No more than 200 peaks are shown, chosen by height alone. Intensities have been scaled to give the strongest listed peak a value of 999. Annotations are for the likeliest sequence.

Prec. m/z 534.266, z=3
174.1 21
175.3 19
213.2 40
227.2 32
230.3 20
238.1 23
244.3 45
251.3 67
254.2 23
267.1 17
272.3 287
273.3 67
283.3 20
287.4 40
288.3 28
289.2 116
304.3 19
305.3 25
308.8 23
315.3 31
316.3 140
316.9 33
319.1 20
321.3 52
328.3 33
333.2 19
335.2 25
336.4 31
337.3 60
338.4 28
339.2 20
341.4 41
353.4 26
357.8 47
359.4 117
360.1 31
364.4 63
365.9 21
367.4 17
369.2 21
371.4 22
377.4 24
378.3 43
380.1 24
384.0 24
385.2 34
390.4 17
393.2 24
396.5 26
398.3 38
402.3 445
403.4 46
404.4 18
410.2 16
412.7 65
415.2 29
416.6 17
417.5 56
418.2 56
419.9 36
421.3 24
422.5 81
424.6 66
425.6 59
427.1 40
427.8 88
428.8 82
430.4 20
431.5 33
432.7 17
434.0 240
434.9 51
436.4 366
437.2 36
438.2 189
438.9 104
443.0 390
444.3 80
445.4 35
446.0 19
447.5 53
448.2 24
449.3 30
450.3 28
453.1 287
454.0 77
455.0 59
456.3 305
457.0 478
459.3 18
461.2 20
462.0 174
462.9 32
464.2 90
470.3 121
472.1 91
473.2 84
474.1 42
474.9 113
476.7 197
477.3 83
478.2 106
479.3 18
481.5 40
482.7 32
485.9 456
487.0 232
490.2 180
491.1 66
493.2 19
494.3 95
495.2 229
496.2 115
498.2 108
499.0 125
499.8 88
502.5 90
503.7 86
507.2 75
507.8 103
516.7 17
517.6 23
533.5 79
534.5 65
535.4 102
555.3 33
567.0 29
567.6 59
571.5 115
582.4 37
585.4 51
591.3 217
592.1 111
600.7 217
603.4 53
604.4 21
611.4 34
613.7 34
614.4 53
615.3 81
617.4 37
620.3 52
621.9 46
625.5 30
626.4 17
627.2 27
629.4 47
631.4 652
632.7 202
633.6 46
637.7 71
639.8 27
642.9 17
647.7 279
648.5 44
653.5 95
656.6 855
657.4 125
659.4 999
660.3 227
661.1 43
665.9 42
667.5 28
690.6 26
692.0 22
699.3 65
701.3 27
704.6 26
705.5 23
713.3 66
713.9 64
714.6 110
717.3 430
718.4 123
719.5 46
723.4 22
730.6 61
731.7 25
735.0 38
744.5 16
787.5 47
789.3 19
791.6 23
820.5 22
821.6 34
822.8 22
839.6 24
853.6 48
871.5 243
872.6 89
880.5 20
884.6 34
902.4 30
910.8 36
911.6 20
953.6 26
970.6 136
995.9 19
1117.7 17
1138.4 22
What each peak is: 289.2 [y2], 402.3 [y3], 631.4 [y5], 316.3 [y5²⁺], 787.5 [y7], 884.6 [y8], 443.0 [y8²⁺], 717.3 [b5], 359.4 [b5²⁺], 871.5 [b7], 436.4 [b7²⁺], 970.6 [b8], 485.9 [b8²⁺], 600.7 [b10²⁺], 456.3 [b3-H2O], 656.6 [b11²⁺ or y11-H2O²⁺], 403.4 [y3 13C], 718.4 [b5 13C], 872.6 [b7 13C]
Rank 1: RDW[+15.9949]ENPGVTQLNR
ID confidence: 0.65
Observed mass: 1599.776 Da

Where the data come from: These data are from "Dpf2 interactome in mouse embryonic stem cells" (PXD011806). This one is from Mus musculus. The sample: strain: E14; material: embryonic stem cells; extract: formaldehyde cross-linked FLAG affinity purification eluate, all gel bands. enzyme=trypsin. Precursors were fragmented using CID; instrument: LTQ Orbitrap Velos. MS2 resolution: low (0.5 m/z tolerance).